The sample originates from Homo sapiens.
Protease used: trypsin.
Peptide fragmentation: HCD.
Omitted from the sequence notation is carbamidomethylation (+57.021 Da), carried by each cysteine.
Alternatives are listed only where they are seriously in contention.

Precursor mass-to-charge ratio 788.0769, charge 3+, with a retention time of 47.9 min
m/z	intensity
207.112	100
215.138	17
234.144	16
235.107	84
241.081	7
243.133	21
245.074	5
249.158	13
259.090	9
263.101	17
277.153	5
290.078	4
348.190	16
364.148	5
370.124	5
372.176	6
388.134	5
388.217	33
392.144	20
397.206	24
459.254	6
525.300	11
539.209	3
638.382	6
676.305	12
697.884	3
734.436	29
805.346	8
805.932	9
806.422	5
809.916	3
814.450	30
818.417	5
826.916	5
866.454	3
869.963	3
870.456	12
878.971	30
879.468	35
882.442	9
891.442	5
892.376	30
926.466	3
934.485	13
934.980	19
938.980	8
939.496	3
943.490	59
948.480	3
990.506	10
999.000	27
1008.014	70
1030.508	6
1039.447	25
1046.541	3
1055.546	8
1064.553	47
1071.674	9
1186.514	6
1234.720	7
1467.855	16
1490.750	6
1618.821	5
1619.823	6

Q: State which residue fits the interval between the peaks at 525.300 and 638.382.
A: Observed 113.082, residue mass 113.084, matched to leucine or isoleucine (L/I).

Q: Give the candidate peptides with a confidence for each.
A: AYLEEECPATLRKYLKYSK
Estimated probability: 99%

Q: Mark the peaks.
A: 207.112: a2, 215.138: internal TL, 234.144: y2, 235.107: b2, 241.081: internal EE-H2O, 243.133: internal LE, 249.158: internal YL-CO, 259.090: internal EE, 277.153: internal YL, 290.078: internal EC, 348.190: b3, 370.124: internal EEE-H2O, 372.176: internal LEE, 388.134: internal EEE, 397.206: y3, 525.300: y4, 638.382: y5, 734.436: y12 2+, 805.932: y13-NH3 2+, 814.450: y13 2+, 869.963: y14-H2O 2+, 870.456: y14-NH3 2+, 878.971: y14 2+, 879.468: y14 2+ M+1, 934.485: y15-H2O 2+, 934.980: y15-NH3 2+, 943.490: y15 2+, 999.000: y16-H2O 2+, 1008.014: y16 2+, 1055.546: y17-H2O 2+, 1064.553: y17 2+, 1467.855: y12

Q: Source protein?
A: Zinc-alpha-2-glycoprotein (AZGP1, P25311), residues 180 to 198.